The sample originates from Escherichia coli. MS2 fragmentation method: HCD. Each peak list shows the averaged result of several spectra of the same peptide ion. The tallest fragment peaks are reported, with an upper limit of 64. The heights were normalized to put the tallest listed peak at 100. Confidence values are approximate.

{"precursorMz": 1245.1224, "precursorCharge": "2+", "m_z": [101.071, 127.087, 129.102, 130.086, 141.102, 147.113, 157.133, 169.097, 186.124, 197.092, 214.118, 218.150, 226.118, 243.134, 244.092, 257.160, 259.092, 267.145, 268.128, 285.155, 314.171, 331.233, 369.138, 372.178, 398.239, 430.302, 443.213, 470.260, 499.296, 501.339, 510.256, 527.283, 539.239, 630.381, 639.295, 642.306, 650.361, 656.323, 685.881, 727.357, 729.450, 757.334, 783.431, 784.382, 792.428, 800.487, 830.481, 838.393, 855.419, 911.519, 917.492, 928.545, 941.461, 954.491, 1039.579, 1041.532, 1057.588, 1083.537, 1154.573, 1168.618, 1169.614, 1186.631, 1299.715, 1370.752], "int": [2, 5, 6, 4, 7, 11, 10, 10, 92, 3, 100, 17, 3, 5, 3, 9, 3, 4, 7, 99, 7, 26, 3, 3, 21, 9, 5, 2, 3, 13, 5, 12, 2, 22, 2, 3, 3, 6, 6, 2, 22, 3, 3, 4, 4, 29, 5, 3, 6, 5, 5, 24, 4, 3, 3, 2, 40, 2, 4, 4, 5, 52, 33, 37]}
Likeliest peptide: ELM(+15.99)DNMRNVALEEQAVEAVLAK 50%; else ELMDNM(+15.99)RNVALEEQAVEAVLAK 50%
Localization is not certain.
Species: Escherichia coli
Fragment matches under the best match: 101.071 (immonium Q), 129.102 (y1-H2O), 130.086 (y1-NH3), 147.113 (y1), 186.124 (NV-CO internal), 214.118 (NV internal), 218.150 (y2), 243.134 (b2), 259.092 (EE internal), 285.155 (NVA internal), 314.171 (ALE internal), 331.233 (y3), 372.178 (LEE internal), 398.239 (NVAL internal), 430.302 (y4), 443.213 (ALEE internal), 501.339 (y5), 630.381 (y6), 650.361 (y12^2), 685.881 (y13^2), 729.450 (y7), 792.428 (y15^2), 800.487 (y8), 911.519 (y9-NH3), 928.545 (y9), 1039.579 (y10-H2O), 1041.532 (y19-H2O^2), 1057.588 (y10), 1168.618 (y11-H2O), 1169.614 (y11-NH3), 1186.631 (y11), 1299.715 (y12), 1370.752 (y13)